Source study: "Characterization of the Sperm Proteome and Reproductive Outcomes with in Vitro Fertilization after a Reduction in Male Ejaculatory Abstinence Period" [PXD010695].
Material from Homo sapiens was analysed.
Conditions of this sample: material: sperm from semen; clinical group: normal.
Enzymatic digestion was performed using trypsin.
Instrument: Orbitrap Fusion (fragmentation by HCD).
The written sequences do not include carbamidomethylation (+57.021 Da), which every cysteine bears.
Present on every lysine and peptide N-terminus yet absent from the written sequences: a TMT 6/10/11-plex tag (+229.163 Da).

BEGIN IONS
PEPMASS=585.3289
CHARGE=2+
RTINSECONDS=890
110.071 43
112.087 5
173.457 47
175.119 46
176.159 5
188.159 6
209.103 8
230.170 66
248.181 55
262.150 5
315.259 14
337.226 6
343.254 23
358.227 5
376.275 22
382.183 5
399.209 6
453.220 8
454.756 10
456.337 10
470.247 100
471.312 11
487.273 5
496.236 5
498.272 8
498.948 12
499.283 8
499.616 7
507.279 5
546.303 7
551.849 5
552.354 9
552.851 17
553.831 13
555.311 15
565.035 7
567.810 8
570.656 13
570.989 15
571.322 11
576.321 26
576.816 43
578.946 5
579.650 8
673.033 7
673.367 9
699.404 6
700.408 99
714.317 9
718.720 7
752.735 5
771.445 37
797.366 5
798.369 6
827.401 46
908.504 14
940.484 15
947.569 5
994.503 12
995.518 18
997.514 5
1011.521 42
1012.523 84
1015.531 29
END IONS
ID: ILEDAHSR
Estimated confidence: almost certain
Theoretical neutral mass: 1168.6403 Da; Precursor mass error: +2.5 ppm; Share of listed intensity explained: 52%; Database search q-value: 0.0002; Species: Homo sapiens; Order taken from the database: E3-D4
Peak labels:
175.119: y1
262.150: y2
399.209: y3
470.247: y4
714.317: y6
827.401: y7
343.254: b1
456.337: b2
700.408: b4
771.445: b5
908.504: b6
454.756: b6^2
498.272: b7^2
382.183: y3-NH3
453.220: y4-NH3
315.259: a1
576.321: prec-H2O^2
576.816: prec-NH3^2
209.103: internal AH
110.071: H immonium
112.087: R-NH3 immonium
230.170: intact tag